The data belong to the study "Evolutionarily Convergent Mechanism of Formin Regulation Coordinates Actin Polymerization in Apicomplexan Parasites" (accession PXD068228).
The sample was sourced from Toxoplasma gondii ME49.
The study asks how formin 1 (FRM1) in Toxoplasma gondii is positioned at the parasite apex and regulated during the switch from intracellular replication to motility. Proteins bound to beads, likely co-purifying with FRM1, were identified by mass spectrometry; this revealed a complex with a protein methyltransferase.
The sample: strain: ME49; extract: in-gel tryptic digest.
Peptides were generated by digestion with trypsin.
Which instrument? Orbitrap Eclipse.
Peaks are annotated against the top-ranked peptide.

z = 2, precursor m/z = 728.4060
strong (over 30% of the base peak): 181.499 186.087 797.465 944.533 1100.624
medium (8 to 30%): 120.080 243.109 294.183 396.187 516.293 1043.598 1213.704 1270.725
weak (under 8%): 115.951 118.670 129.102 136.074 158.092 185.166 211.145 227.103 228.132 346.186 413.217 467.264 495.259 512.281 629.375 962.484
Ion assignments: {"120.080": "imm. F", "158.092": "a2", "186.087": "b2", "243.109": "b3", "346.186": "y3", "396.187": "b5-NH3", "413.217": "b5", "495.259": "b6-NH3", "512.281": "b6", "516.293": "y5", "629.375": "y6", "797.465": "y8", "944.533": "y9", "1043.598": "y10", "1100.624": "y11", "1213.704": "y12", "1270.725": "y13"}
Best candidate: NAGLGVFPALGIGNR
P(correct): 0.99
Modifications: none; Theoretical neutral mass: 1454.7994 Da; Intensity explained: 83%; Cleavages seen: 9 of 14